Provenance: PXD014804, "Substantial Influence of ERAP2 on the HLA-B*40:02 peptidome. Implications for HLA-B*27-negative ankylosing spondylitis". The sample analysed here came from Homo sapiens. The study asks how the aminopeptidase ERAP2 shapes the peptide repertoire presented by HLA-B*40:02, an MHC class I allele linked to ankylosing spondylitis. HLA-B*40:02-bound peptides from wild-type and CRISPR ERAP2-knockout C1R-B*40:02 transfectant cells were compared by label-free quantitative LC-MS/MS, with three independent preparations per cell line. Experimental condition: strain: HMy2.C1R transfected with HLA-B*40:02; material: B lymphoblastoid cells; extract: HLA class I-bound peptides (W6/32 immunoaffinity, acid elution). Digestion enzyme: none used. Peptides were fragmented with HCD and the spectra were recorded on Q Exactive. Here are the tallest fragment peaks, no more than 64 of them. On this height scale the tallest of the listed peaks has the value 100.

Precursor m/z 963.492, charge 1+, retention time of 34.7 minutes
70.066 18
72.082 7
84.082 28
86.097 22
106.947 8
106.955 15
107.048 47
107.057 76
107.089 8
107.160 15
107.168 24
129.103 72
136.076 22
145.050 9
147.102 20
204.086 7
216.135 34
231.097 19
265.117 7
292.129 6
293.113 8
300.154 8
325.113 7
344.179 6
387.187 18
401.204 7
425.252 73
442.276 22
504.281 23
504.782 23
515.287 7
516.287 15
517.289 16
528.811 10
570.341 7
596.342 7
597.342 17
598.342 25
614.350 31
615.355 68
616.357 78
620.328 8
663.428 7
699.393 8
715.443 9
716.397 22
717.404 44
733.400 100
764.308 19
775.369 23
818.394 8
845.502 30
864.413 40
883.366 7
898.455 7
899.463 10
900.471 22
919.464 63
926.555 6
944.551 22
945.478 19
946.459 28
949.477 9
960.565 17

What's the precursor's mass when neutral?
The neutral mass is 962.485 Da, from (m/z − 1.00728) × 1.

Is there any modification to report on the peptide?
No, nothing to report.

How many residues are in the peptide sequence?
Peptide length = 8 residues.

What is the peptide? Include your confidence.
TEYQPRAV
Confidence: 98%

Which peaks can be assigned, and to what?
m/z 70.066: P immonium
m/z 72.082: V immonium
m/z 136.076: Y immonium
m/z 231.097: b2
m/z 425.252: y4-NH3
m/z 442.276: y4
m/z 570.341: y5
m/z 733.400: y6
m/z 775.369: b6
m/z 945.478: parent-H2O
m/z 946.459: parent-NH3